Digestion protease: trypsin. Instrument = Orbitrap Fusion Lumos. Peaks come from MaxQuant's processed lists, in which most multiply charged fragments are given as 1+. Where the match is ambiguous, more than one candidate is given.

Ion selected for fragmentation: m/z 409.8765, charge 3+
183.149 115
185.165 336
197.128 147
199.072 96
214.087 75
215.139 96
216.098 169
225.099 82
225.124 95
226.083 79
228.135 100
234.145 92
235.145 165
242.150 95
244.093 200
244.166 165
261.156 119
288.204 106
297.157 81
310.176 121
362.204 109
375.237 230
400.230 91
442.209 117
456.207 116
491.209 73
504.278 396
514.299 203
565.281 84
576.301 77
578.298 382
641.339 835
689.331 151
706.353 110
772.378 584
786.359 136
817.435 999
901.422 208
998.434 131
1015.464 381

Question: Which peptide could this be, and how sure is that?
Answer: VINEMHETVR
Assignment confidence: 0.99

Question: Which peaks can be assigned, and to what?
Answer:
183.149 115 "?"
185.165 336 "a2+"
197.128 147 "?"
199.072 96 "?"
214.087 75 "?"
215.139 96 "?"
216.098 169 "internal NE-CO"
225.099 82 "?"
225.124 95 "?"
226.083 79 "internal NE-H2O"
228.135 100 "internal IN"
234.145 92 "?"
235.145 165 "?"
242.150 95 "?"
244.093 200 "internal NE"
244.166 165 "?"
261.156 119 "?"
288.204 106 "?"
297.157 81 "?"
310.176 121 "b3-NH3+"
362.204 109 "?"
375.237 230 "y3+"
400.230 91 "?"
442.209 117 "y7-H2O++"
456.207 116 "?"
491.209 73 "?"
504.278 396 "y4+"
514.299 203 "?"
565.281 84 "?"
576.301 77 "?"
578.298 382 "?"
641.339 835 "y5+"
689.331 151 "?"
706.353 110 "?"
772.378 584 "y6+"
786.359 136 "?"
817.435 999 "?"
901.422 208 "y7+"
998.434 131 "y8-NH3+"
1015.464 381 "y8+"

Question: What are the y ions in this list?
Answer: y3, y4, y5, y6, y7 and y8.

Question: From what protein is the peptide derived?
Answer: Kelch repeat-containing protein 2 (KEL2, P50090), residues 733 to 742.

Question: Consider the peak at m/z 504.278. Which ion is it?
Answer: That's y4+ at m/z 504.278, in other words the last 4 residues (ETVR), charge 1+.

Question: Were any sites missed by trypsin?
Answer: None were missed.